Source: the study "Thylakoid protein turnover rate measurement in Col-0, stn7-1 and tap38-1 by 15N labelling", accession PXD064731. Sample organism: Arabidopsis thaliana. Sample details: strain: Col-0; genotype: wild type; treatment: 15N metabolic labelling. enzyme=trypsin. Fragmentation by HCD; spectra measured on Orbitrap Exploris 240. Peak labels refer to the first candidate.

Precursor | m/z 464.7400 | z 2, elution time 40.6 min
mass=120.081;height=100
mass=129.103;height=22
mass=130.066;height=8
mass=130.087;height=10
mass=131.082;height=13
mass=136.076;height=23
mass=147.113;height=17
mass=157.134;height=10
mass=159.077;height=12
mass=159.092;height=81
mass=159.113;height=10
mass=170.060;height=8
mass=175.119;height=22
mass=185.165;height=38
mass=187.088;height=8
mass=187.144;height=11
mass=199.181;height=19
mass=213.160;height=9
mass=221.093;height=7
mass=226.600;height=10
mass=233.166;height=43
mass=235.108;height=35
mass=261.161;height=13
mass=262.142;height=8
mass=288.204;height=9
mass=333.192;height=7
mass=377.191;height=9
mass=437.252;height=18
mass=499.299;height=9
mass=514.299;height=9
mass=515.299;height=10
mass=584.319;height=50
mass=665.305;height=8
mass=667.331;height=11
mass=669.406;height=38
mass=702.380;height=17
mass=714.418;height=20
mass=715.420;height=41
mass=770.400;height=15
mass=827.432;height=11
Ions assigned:
| m/z | ion |
|---|---|
| 175.119 | y1 |
| 437.252 | y3 |
| 584.319 | y4 |
| 770.400 | y5 |
| 159.077 | b2 |
| 377.191 | y5-NH3++ |
| 131.082 | a2 |
| 120.081 | imm F |
| 136.076 | imm Y |
| 159.092 | imm W |
Possible sequences:
#1 TGWFVYR - secure, 98%
Formula: C46H61N11O10
Share of listed intensity explained: 42%
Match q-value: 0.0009